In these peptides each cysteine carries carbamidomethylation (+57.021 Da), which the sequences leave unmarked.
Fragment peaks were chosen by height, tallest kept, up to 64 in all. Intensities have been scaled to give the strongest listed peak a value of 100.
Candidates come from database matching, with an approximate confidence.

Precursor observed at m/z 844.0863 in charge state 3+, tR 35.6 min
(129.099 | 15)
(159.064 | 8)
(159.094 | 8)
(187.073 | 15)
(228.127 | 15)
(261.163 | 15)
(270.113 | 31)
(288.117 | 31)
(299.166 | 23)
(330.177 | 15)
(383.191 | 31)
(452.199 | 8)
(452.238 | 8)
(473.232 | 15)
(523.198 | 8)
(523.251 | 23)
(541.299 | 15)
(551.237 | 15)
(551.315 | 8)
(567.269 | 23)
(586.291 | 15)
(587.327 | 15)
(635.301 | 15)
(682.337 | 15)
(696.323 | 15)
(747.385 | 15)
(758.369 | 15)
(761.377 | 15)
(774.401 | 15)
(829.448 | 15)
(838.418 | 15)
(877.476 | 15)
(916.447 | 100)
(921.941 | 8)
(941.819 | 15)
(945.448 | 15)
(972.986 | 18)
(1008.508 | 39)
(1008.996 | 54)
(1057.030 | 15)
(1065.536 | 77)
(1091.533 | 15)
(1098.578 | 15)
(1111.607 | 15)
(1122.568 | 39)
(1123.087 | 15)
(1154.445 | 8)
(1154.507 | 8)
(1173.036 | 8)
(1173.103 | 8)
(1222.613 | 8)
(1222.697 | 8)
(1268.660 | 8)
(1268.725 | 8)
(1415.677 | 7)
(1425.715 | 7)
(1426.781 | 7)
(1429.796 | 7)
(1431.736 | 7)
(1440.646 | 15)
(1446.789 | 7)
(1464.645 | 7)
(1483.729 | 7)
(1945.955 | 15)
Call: DATLNALFYNLNQDKIEDFTGK
Probability: 90%
Not ruled out: n/a
Mods: none
Elemental formula: C113H172N28O38
Precursor mass error: -0.7 ppm
Intensity explained: 43%
Backbone bonds with an ion: 9 of 21
Order not fixed by the main ion series: D1-A2, F8-Y9, N10-I16, D18-K22
Peak annotations:
(129.099 | 15) <?>
(159.064 | 8) <?>
(159.094 | 8) <?>
(187.073 | 15) <b2>
(228.127 | 15) <?>
(261.163 | 15) <?>
(270.113 | 31) <b3-18>
(288.117 | 31) <b3>
(299.166 | 23) <?>
(330.177 | 15) <?>
(383.191 | 31) <b4-18>
(452.199 | 8) <?>
(452.238 | 8) <?>
(473.232 | 15) <?>
(523.198 | 8) <?>
(523.251 | 23) <?>
(541.299 | 15) <?>
(551.237 | 15) <?>
(551.315 | 8) <?>
(567.269 | 23) <y5>
(586.291 | 15) <b6>
(587.327 | 15) <?>
(635.301 | 15) <?>
(682.337 | 15) <b7-17>
(696.323 | 15) <y6>
(747.385 | 15) <?>
(758.369 | 15) <?>
(761.377 | 15) <y13(2+)>
(774.401 | 15) <?>
(829.448 | 15) <?>
(838.418 | 15) <parent-17(3+)>
(877.476 | 15) <?>
(916.447 | 100) <y15(2+)>
(921.941 | 8) <?>
(941.819 | 15) <?>
(945.448 | 15) <?>
(972.986 | 18) <y16(2+)>
(1008.508 | 39) <y17(2+)>
(1008.996 | 54) <?>
(1057.030 | 15) <y18-17(2+)>
(1065.536 | 77) <y18(2+)>
(1091.533 | 15) <?>
(1098.578 | 15) <?>
(1111.607 | 15) <?>
(1122.568 | 39) <?>
(1123.087 | 15) <?>
(1154.445 | 8) <?>
(1154.507 | 8) <?>
(1173.036 | 8) <?>
(1173.103 | 8) <?>
(1222.613 | 8) <?>
(1222.697 | 8) <?>
(1268.660 | 8) <?>
(1268.725 | 8) <?>
(1415.677 | 7) <?>
(1425.715 | 7) <?>
(1426.781 | 7) <?>
(1429.796 | 7) <?>
(1431.736 | 7) <?>
(1440.646 | 15) <?>
(1446.789 | 7) <?>
(1464.645 | 7) <?>
(1483.729 | 7) <?>
(1945.955 | 15) <b17-18>

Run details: Cells lysed, protein cleaned on 1D SDS-PAGE gel, trypsin digestion; nanoLC C18, 45 min gradient, TripleTOF 6600plus in SWATH mode, spectral library from gel slices. Experimental condition: organism: Schwanniomyces etchellsii; strain: CECT 11406; material: yeast cells. Proteins were cut into peptides with trypsin. Spectrometer: TripleTOF 6600+.